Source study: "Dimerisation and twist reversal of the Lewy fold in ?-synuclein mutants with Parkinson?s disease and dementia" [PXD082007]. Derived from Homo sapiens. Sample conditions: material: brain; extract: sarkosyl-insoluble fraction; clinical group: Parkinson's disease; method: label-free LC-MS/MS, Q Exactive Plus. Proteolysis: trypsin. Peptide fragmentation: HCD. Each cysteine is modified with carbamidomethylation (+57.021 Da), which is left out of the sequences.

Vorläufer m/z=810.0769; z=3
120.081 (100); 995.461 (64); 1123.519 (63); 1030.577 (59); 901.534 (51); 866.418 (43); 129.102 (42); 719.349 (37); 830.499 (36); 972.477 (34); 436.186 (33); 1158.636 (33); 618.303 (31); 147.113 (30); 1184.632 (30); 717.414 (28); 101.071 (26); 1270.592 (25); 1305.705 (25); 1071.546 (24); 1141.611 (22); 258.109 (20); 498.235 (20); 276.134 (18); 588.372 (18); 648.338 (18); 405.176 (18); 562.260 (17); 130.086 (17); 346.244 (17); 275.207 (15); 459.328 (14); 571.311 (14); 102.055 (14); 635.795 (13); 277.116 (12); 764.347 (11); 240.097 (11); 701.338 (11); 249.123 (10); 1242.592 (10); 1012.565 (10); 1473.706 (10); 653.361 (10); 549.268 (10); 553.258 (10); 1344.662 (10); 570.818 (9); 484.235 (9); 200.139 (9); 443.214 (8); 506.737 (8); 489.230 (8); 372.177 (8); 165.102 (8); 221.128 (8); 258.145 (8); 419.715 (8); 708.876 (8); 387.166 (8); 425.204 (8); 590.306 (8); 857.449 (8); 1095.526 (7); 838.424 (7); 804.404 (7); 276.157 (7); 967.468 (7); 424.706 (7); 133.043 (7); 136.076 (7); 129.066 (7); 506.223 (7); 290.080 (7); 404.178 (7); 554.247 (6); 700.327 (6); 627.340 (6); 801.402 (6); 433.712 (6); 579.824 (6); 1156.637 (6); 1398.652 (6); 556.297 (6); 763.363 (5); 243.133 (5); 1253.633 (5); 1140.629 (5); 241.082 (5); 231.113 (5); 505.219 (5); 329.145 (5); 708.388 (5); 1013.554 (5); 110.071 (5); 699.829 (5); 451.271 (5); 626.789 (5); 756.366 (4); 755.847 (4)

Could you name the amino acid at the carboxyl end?
Lysine [K].

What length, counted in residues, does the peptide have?
20 residues long.

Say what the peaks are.
101.071	Q immonium
102.055	E immonium
120.081	F immonium
129.102	y1-H2O
130.086	y1-NH3
133.043	C(cam) immonium
147.113	y1
200.139	int AK
221.128	int TF-CO
231.113	int TF-H2O
240.097	int EQ-H2O
243.133	int LE
249.123	int TF
258.109	int EQ
275.207	y2
276.134	int QF
277.116	int FE
329.145	int QEA
346.244	y3
372.177	int LEE
387.166	int FEQ-H2O
405.176	int FEQ
424.706	b7-H2O²⁺
425.204	b7-NH3²⁺
433.712	b7²⁺
443.214	int EALE
451.271	y8²⁺
459.328	y4
489.230	b8-H2O²⁺
498.235	b8²⁺
505.219	b4
506.223	int TFEQ
553.258	b9-H2O²⁺
562.260	b9²⁺
570.818	y10-H2O²⁺
571.311	y10-NH3²⁺
579.824	y10²⁺
588.372	y5
590.306	a5
618.303	b5
626.789	b10-H2O²⁺
635.795	b10²⁺
653.361	y11²⁺
699.829	b11²⁺
700.327	b11²⁺ 13C
701.338	b6-H2O
708.876	y12-NH3²⁺
717.414	y6
719.349	b6
764.347	b12²⁺
804.404	precursor-NH3³⁺
830.499	y7
838.424	a7
866.418	b7
901.534	y8
967.468	a8
995.461	b8
1012.565	y9-H2O
1013.554	y9-NH3
1030.577	y9
1095.526	a9
1123.519	b9
1140.629	y10-H2O
1141.611	y10-NH3
1158.636	y10
1242.592	a10
1270.592	b10
1305.705	y11
1398.652	b11

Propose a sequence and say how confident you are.
SCRTITFEQFQEALEELAKK 99%